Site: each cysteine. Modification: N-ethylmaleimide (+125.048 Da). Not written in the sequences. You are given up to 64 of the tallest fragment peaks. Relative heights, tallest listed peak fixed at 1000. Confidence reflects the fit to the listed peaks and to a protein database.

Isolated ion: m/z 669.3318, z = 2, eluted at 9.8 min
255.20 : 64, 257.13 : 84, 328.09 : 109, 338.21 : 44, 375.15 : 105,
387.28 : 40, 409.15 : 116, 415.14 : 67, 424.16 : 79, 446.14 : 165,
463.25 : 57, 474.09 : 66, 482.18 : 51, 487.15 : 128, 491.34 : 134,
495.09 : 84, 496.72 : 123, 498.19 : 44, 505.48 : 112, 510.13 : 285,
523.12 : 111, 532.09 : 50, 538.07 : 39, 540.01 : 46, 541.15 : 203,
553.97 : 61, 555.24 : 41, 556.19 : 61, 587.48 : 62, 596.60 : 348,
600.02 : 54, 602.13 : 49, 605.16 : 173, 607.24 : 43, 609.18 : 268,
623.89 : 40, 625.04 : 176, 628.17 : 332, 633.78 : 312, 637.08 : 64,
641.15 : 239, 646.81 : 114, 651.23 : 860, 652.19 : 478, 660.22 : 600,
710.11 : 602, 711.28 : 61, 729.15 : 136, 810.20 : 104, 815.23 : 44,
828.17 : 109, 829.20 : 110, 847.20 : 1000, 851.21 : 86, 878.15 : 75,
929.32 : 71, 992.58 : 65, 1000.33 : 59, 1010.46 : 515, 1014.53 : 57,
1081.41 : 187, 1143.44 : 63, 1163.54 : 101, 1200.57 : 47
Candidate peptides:
* AGQAYHTVTAYR: 99%
Mods: none; Error: -2.5 ppm; Matched intensity: 57%
Marked peaks:
255.20 : 64 none, 257.13 : 84 b3, 328.09 : 109 b4, 338.21 : 44 y2, 375.15 : 105 none,
387.28 : 40 none, 409.15 : 116 y3, 415.14 : 67 none, 424.16 : 79 y7(2+), 446.14 : 165 none,
463.25 : 57 a5, 474.09 : 66 b5-NH3, 482.18 : 51 none, 487.15 : 128 none, 491.34 : 134 b5,
495.09 : 84 none, 496.72 : 123 y8-H2O(2+), 498.19 : 44 none, 505.48 : 112 none, 510.13 : 285 y4,
523.12 : 111 none, 532.09 : 50 none, 538.07 : 39 none, 540.01 : 46 none, 541.15 : 203 y9(2+),
553.97 : 61 none, 555.24 : 41 none, 556.19 : 61 none, 587.48 : 62 none, 596.60 : 348 none,
600.02 : 54 none, 602.13 : 49 none, 605.16 : 173 y10(2+), 607.24 : 43 none, 609.18 : 268 y5,
623.89 : 40 none, 625.04 : 176 none, 628.17 : 332 b6, 633.78 : 312 y11(2+), 637.08 : 64 none,
641.15 : 239 none, 646.81 : 114 none, 651.23 : 860 none, 652.19 : 478 none, 660.22 : 600 precursor-H2O(2+),
710.11 : 602 y6, 711.28 : 61 none, 729.15 : 136 b7, 810.20 : 104 b8-H2O, 815.23 : 44 none,
828.17 : 109 b8, 829.20 : 110 none, 847.20 : 1000 y7, 851.21 : 86 none, 878.15 : 75 none,
929.32 : 71 b9, 992.58 : 65 none, 1000.33 : 59 b10, 1010.46 : 515 y8, 1014.53 : 57 none,
1081.41 : 187 y9, 1143.44 : 63 none, 1163.54 : 101 b11, 1200.57 : 47 none

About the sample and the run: Digest: trypsin. Instrument: Orbitrap Fusion Lumos; fragmentation: CID. The fragment scans are low resolution (about ±0.5 m/z).